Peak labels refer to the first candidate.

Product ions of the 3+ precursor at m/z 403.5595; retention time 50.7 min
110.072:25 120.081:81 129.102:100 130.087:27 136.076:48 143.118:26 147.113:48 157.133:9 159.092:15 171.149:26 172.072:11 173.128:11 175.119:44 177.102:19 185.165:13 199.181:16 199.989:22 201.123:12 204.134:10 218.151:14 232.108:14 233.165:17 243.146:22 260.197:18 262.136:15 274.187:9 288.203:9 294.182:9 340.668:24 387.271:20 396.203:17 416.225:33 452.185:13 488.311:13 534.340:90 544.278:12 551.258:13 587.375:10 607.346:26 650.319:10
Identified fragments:
110.072: immonium H
129.102: y1-H2O
130.087: y1-NH3
147.113: y1
260.197: y2
452.185: b4
488.311: y4
551.258: b5
587.375: y5
Interpretation: ADHQVAVDILK
Chance of being right: 99%
Modified residues: none; Formula: C53H89N15O17; Calculated monoisotopic mass: 1207.6561 Da; Precursor mass error: +0.5 ppm; Intensity explained: 28%; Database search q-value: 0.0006; Protein match: Sex-regulated protein janus-A (GEV33_008263, A0A8J6HHM9); Protein positions: 105-115; Residues whose order the peaks leave open: A1-Q4, D8-I9

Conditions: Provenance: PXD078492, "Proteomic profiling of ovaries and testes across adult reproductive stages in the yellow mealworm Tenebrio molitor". Source species: Tenebrio molitor. Sample details: material: ovary; time: 1 days post-eclosion. Digestion was done with trypsin. Acquisition details: instrument Q Exactive HF, fragmentation HCD.